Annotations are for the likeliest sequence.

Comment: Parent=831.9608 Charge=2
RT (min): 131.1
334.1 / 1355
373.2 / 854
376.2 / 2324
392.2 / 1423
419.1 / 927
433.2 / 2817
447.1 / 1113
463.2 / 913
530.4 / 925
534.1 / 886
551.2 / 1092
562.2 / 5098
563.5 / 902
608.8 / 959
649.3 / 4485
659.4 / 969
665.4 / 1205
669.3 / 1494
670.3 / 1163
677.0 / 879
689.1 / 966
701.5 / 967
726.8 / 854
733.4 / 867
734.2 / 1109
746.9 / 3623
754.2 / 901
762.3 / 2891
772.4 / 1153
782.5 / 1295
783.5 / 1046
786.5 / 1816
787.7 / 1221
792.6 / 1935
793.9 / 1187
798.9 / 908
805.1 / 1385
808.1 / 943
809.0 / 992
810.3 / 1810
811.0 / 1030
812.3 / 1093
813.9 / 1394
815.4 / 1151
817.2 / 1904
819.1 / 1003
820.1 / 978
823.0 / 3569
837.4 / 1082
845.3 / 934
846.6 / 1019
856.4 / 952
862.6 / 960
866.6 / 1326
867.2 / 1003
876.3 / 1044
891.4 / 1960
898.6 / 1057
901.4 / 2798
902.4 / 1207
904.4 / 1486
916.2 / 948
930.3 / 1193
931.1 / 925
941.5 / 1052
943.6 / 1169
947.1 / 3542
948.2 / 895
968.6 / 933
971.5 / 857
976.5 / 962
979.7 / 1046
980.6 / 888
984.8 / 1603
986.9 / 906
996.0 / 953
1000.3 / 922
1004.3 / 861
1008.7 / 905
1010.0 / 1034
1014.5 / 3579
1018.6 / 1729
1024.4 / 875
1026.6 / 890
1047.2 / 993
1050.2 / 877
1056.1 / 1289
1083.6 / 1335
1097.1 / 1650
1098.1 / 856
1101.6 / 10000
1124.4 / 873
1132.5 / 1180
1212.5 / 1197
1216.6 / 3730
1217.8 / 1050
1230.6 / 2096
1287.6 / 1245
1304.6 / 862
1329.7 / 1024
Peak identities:
334.1: b_3
376.2: y_1
433.2: y_2
447.1: b_4
562.2: y_3 or b_5
649.3: y_4
659.4: b_6
746.9: y_11++
762.3: y_5
772.4: b_7
782.5: y_12++
823.0: prec-H2O++
891.4: y_6
901.4: b_8
902.4: b_8 13C
1014.5: b_9
1083.6: b_10-H2O or y_8-H2O
1101.6: y_8
1216.6: y_9
1217.8: y_9 13C
1230.6: b_11
1287.6: b_12
1329.7: y_10
Peptide candidates:
1) VAYLDPLELSEGK(+229.16) 99%
Chemical formula: C73[13C]4H124N15[15N]O24
Explained intensity: 41%
Cleavages seen: 11 of 12
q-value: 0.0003
Organism: Homo sapiens
Neutral mass: 1661.907 Da
Residues whose order the peaks leave open: S10-E11

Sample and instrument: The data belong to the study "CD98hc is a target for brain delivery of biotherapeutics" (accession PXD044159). The biological source of the sample is Homo sapiens. The digestion used trypsin. Measured on Orbitrap Fusion (CID). Fragments were measured at unit resolution, so match them within 0.5 m/z.